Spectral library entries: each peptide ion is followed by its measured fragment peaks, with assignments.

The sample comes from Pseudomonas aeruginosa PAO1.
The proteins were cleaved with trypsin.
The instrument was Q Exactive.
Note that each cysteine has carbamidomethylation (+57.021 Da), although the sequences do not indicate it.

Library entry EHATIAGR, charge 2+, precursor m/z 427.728
68.898	12
70.066	14
71.086	13
84.082	17
86.097	12 Imm-L/I
96.852	15
110.071	56 Imm-H
129.103	30
166.061	14
195.087	10
197.013	9
203.128	28
221.103	59
239.114	11 a2
249.098	92 b2-H2O
267.109	100 b2
303.178	17 y3
319.049	10
338.146	15 b3
363.208	41 y7^2
403.172	10
416.263	11 y4
418.726	14 precursor-H2O^2
517.309	43 y5
588.348	90 y6
Posterior probability: 0.99

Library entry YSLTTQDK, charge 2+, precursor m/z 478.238
70.066	36
71.086	3
72.082	8
84.081	12 Imm-K-NH3
86.097	40 Imm-L/I
88.040	5 Imm-D
92.017	3
101.071	3 Imm-Q
102.055	6
110.072	10
113.017	13
129.102	40 y1-H2O
130.087	3 y1-NH3
136.076	100 Imm-Y
141.102	3
147.112	8 y1
156.077	6
157.097	6
159.076	3
173.128	3
175.119	6
178.086	3
183.113	6
192.102	3
201.123	74
209.103	3
210.025	3
223.108	21 a2
229.118	20
235.143	5
237.123	7 y4-H2O^2
240.980	3
242.186	3
247.107	5
251.101	10 b2
262.139	6 y2
276.155	3
285.653	3
290.645	5
299.060	3
354.687	3
355.068	3
358.160	7
372.185	3 y3-H2O
390.197	5 y3
413.214	8
451.230	3
483.232	3
484.250	10
491.245	9 y4
501.240	18
503.293	5
510.233	3
580.277	2
592.292	14 y5
597.334	13
601.329	14
614.327	3
624.275	5
690.411	6
705.376	12 y6
713.395	7
726.373	11
792.411	14 y7
Posterior probability: 0.99

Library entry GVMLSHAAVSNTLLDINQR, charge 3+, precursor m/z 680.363
157.097	4 b2
175.119	6 y1
187.144	5 int. TL-CO
198.088	3 int. NT-H2O
199.180	4
201.124	2 int. LS
202.082	4 int. SN
210.026	2
215.139	2 int. TL
216.098	3 int. NT
229.119	2 int. LD
243.115	4
285.119	7 int. SNT-H2O
286.150	3 y2-NH3
288.137	6 b3
303.129	5 int. SNT
303.179	4 y2
367.173	2 int. SHAA
370.205	2
379.710	2 y6^2
400.193	4 y3-NH3
417.221	18 y3
466.242	2
497.744	2
513.277	2 y4-NH3
526.258	3
530.305	41 y4
540.264	3
553.276	2
561.789	2
562.286	3
575.788	9 b12-H2O^2
579.320	2
584.793	12 b12^2
611.291	4
618.332	7
625.312	3 b6
628.305	3 y5-NH3
645.332	72 y5
696.350	8 b7
710.363	5
740.395	2
741.391	3 y6-NH3
750.362	2
758.415	100 y6
767.387	19 b8
815.399	2
838.453	3
866.456	26 b9
871.500	24 y7
935.477	6 b10-H2O
953.487	8 b10
972.544	6 y8
994.479	2
1049.518	3 b11-H2O
1067.531	9 b11
1086.585	2 y9
1124.565	3
1150.568	13 b12-H2O
1155.605	2 y10-H2O
1168.579	13 b12
1173.622	3 y10
1264.650	2
1281.660	3 b13
Posterior probability: 0.99

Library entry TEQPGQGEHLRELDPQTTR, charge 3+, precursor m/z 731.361
168.065	3
175.119	5 y1
176.020	2
178.053	9
203.102	20 a2
210.025	15
212.022	2
212.040	2
218.149	2
231.097	24 b2
242.150	2
248.123	2
258.108	1 int. EQ
263.016	2
283.143	6
359.156	10 b3
360.193	2 y3-NH3
384.956	4
557.779	6
558.290	6 y9^2
579.951	2
601.335	2
602.228	3
602.326	78 y5
610.282	5
611.979	12 y16^3
614.827	1 y10^2
616.806	6
618.796	2
643.648	2
648.661	11
648.992	22
665.804	3
671.830	4
672.331	6
675.336	2
683.365	4 y11^2
713.345	1
721.870	2
722.369	2
776.393	9 y13^2
782.391	2
795.878	2 b14^2
801.410	2
802.422	4
840.420	2 y14^2
868.942	11 y15^2
908.460	1 y16-H2O^2
908.950	6 y16-NH3^2
917.462	100 y16^2
919.453	1
950.479	2
972.977	6 y17-NH3^2
981.488	10 y17^2
1012.541	2
1083.572	2
1135.561	2
1136.550	1
1148.526	2
1219.562	6
1232.603	36
1236.578	2
1343.630	2
1360.656	5
Posterior probability: 0.99